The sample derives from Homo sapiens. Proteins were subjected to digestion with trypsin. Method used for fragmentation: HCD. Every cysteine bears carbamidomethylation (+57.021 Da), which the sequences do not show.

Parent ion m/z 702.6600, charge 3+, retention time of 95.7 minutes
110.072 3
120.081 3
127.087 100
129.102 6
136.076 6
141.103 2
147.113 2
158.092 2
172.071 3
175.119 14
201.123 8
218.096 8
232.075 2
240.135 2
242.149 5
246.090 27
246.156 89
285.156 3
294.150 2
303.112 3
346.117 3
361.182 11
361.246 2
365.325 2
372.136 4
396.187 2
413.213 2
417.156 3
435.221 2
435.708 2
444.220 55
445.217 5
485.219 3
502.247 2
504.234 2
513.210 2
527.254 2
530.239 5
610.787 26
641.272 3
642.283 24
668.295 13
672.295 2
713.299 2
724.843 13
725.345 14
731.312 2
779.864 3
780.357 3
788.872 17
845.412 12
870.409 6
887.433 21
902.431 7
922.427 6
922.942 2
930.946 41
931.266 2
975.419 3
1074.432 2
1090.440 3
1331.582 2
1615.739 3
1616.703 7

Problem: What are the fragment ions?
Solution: {"y(1)+ +R": 175.12, "y(2)+ +A": 246.16, "y(3)+ +D": 361.18, "y(8)+": 887.43, "y(8)++": 444.22, "y(11)++ +FAD": 610.79, "y(12)++ +D": 668.30, "y(13)++ +I": 724.84, "y(14)++ +Q": 788.87, "y(15)++ +L": 845.41, "y(16)++ +N": 902.43, "y(17)++ +G": 930.95, "b(2)+ +[Carbamyl]-AM": 246.09, "b(3)+ +G": 303.11, "b(4)+ +N": 417.16, "b(5)+ +L": 530.24, "y(1)-NH3+": 158.09, "y(8)-NH3+": 870.41, "y(8)-NH3++": 435.71, "y(14)-H2O++": 779.86, "y(17)-NH3++": 922.43, "b(5)-NH3+": 513.21, "b(6)-NH3+": 641.27, "a(2)+": 218.10, "a(5)+": 502.25, "int. GN": 172.07, "int. LQ": 242.15, "int. GNL": 285.16, "int. GNLQ": 413.21, "int. PSRAD": 527.25, "int. PSRADD": 642.28, "F immonium": 120.08, "y(13)++ isotope": 725.35}

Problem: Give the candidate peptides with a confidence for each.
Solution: [Carbamyl]-AMGNLQIDFADPSRADDAR (99%)